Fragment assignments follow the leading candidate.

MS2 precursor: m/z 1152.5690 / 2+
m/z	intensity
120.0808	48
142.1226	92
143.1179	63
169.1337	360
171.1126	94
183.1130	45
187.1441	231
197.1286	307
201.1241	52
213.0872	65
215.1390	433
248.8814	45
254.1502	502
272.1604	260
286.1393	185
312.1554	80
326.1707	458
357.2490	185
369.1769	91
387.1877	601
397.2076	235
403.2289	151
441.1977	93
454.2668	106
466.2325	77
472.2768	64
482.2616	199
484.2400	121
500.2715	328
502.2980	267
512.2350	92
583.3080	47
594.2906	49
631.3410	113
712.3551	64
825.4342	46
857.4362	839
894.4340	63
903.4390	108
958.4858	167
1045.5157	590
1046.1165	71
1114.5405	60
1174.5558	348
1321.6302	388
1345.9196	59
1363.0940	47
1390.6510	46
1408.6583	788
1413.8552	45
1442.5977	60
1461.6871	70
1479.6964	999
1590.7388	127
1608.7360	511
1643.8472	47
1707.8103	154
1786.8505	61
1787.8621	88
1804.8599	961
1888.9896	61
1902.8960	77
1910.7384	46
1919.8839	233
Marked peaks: 403.2289 [y3 +RLD], 502.2980 [y4 +V], 631.3410 [y5 +E], 857.4362 [y7 +PE], 958.4858 [y8 +T], 1045.5157 [y9 +S], 1174.5558 [y10 +E], 1321.6302 [y11 +F], 1408.6583 [y12 +S], 1479.6964 [y13 +A], 1608.7360 [y14 +E], 1707.8103 [y15 +V], 1804.8599 [y16 +P], 1919.8839 [y17 +D], 215.1390 [b2 +IT], 272.1604 [b3 +G], 500.2715 [b5 +LD], 825.4342 [b8 +PVE], 1390.6510 [y12-H2O], 1461.6871 [y13-H2O], 1590.7388 [y14-H2O], 1786.8505 [y16-H2O], 197.1286 [b2-H2O], 254.1502 [b3-H2O], 482.2616 [b5-H2O], 187.1441 [a2], 472.2768 [a5], 143.1179 [int. GL-CO], 171.1126 [int. GL], 213.0872 [int. DP], 286.1393 [int. GLD], 312.1554 [int. DPV], 326.1707 [int. LDP], 387.1877 [int. TGLD], 397.2076 [int. PVEA], 441.1977 [int. DPVE], 484.2400 [int. PVEAS], 120.0808 [Imm-F], 1787.8621 [y16-H2O iso1]
Putative peptide: ITGLDPVEASFESTPEEVRLD
How sure: confident
Could also be: none found
Modifications: none
Elemental formula: C100H158N24O38
Mass error: +2.8 ppm
Explained intensity: 85%
Neutral mass: 2303.123 Da
Order not shown by the fragments: I1-T2, P15-E16, R19-D21

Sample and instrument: The sample derives from Homo sapiens. Experimental condition: clinical group: histologically normal; time: adult; material: pancreas; extract: basic reversed-phase peptide fractionation; method: basic reversed-phase fractionation, LTQ Orbitrap Elite; fraction: 05. The fragmentation method was HCD.